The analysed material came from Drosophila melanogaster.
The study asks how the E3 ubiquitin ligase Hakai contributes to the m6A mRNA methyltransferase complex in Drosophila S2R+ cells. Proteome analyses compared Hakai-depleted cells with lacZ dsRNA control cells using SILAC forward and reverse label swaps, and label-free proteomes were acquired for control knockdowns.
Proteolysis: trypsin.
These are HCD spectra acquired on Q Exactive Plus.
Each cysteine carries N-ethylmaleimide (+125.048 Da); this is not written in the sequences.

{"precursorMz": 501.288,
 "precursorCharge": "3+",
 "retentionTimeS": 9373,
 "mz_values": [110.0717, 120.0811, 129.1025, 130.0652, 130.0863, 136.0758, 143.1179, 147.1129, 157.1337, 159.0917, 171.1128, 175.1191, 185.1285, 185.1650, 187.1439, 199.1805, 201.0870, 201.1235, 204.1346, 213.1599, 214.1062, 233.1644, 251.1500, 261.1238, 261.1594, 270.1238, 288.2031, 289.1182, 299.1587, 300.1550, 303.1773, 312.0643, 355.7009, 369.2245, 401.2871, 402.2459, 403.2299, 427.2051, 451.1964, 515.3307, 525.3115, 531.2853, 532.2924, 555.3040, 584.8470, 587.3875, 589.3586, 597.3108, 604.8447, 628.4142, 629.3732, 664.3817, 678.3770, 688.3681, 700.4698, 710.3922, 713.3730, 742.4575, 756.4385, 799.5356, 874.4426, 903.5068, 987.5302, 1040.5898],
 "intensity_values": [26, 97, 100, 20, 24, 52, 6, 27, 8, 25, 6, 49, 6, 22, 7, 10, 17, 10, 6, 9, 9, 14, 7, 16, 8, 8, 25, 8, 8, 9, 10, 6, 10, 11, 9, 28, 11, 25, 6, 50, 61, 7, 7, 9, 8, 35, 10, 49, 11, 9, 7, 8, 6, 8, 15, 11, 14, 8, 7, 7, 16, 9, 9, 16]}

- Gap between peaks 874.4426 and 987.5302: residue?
  Between the peaks lies a gap of 113.0876, matching leucine or isoleucine (L/I), for which the residue mass is 113.0841.

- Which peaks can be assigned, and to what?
  175.1191 y(1) +R; 303.1773 y(2) +Q; 402.2459 y(3) +V; 515.3307 y(4) +L; 628.4142 y(5) +L; 1040.5898 y(8) +PEW; 584.8470 y(9)^2 +K; 688.3681 b(6); 874.4426 b(7) +W; 987.5302 b(8) +L; 136.0758 Y immonium; 159.0917 W immonium

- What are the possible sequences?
  YGIKPEWLLVQR
Conf.: very strong, 99%
Apparently also in the isolation window: EAVLSVLIR (2+, m/z 500.31): 201.0870 b(2); 288.2031 y(2); 300.1550 b(3); 401.2871 y(3); 587.3875 y(5); 700.4698 y(6); 799.5356 y(7)